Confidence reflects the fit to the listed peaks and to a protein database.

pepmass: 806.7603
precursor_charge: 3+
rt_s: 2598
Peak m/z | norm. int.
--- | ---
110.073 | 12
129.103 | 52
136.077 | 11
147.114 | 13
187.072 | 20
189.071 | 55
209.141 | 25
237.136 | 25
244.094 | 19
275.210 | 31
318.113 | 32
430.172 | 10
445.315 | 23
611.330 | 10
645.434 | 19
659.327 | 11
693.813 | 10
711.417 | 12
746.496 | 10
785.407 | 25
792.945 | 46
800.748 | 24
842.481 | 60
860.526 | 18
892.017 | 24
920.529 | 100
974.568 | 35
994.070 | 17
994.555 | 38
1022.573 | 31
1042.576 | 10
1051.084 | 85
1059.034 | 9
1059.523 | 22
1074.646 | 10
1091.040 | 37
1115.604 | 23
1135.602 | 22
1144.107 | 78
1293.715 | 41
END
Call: MGEGGFGVVYKGYVNNTTVAVKK, very strong, 99%
Modified residues: none; Elemental formula: C109H172N28O32S; Calculated monoisotopic mass: 2417.2413 Da; Matched intensity: 78%; Cleavages seen: 17 of 22; Protein: Interleukin-1 receptor-associated kinase 4 (IRAK4, Q9NWZ3); Location: 192-214; Residues the ladder does not order: G12-V14, N16-T17, T18-V19, A20-V21
Marked peaks: y1 147.11, y2 275.21, y4 445.32, y6 645.43, y8 860.53, y9 974.57, y12 1293.72, y13²⁺ 711.42, y14²⁺ 792.95, y15²⁺ 842.48, y16²⁺ 892.02, y17²⁺ 920.53, y18²⁺ 994.07, y19²⁺ 1022.57, y20²⁺ 1051.08, y21²⁺ 1115.60, y22²⁺ 1144.11, b2 189.07, b3 318.11, y1-H2O 129.10, y20-NH3²⁺ 1042.58, y22-NH3²⁺ 1135.60, precursor-H2O³⁺ 800.75, GE internal 187.07, GEG internal 244.09, imm Y 136.08

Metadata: The sample was taken from Homo sapiens. The proteins underwent trypsin digestion. The fragments were produced by HCD.